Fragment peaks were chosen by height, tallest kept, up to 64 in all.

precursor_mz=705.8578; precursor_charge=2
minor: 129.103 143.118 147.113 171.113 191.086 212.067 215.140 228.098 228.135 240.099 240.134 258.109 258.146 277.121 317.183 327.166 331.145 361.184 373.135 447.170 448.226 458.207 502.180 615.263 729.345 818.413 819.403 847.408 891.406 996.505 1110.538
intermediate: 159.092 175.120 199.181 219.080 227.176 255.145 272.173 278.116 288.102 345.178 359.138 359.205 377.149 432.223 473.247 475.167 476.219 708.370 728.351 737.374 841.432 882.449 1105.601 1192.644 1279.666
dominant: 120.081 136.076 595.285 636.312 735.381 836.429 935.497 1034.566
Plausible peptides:
#1 MSSAVVQLYAADR 0.99
Modified residues: none | Mass error: +2.7 ppm | Explained intensity: 55% | Taxon: Homo sapiens | Precursor neutral mass: 1409.701 Da | Stretches of unproven order: A11-D12
Fragment assignments: 136.076 is immonium Y | 143.118 is int(AV-CO) | 171.113 is int(AV) | 175.120 is y_1 | 191.086 is a_2 | 219.080 is b_2 | 228.135 is int(VQ) | 240.134 is int(SAV-H2O) | 258.109 is int(AAD) | 258.146 is int(SAV) | 278.116 is a_3 | 288.102 is b_3-H2O | 345.178 is int(SSAV) | 359.138 is b_4-H2O | 361.184 is y_3 | 377.149 is b_4 | 432.223 is y_4 | 448.226 is a_5 | 458.207 is b_5-H2O | 476.219 is b_5 | 595.285 is y_5 | 708.370 is y_6 | 818.413 is y_7-H2O | 819.403 is y_7-NH3 | 836.429 is y_7 | 935.497 is y_8 | 1034.566 is y_9 | 1105.601 is y_10 | 1192.644 is y_11 | 1279.666 is y_12

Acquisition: The analysed material came from Homo sapiens. Method used for fragmentation: HCD.